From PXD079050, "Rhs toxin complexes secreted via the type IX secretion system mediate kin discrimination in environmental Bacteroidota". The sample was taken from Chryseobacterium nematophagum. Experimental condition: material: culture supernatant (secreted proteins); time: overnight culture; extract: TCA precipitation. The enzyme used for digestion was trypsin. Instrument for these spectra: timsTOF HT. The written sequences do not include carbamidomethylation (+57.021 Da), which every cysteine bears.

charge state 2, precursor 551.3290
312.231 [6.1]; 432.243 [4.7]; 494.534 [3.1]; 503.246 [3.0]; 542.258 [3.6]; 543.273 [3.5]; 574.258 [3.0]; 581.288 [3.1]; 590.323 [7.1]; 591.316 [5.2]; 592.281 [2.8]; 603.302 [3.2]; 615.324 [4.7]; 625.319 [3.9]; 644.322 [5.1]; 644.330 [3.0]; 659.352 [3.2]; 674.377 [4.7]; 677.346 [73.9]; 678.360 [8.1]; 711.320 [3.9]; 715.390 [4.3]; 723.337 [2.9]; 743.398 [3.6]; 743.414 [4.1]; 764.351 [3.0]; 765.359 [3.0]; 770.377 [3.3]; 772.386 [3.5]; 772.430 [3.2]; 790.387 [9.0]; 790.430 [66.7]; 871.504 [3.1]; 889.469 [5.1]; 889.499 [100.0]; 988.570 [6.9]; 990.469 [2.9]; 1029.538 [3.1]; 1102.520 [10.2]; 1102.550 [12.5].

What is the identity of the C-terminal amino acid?
Residue: lysine (K).

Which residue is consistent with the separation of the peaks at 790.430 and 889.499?
Peak-to-peak difference 99.069; matches valine (V), residue mass 99.068.

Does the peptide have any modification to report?
The answer is no.

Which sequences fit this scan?
IVVLSGTEGVK
Confidence in the match: 0.99

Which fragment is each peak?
[(312.231, "b3"), (432.243, "y4"), (590.323, "y6"), (677.346, "y7"), (772.430, "y8-H2O"), (790.430, "y8"), (889.499, "y9"), (988.570, "y10")]

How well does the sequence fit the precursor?
Calc. m/z 551.3293, error -0.6 ppm.

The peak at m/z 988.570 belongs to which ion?
The peak at m/z 988.570 comes from y10, that is, the last 10 residues (VVLSGTEGVK), charge 1+.

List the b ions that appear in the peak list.
b3.

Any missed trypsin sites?
There are none.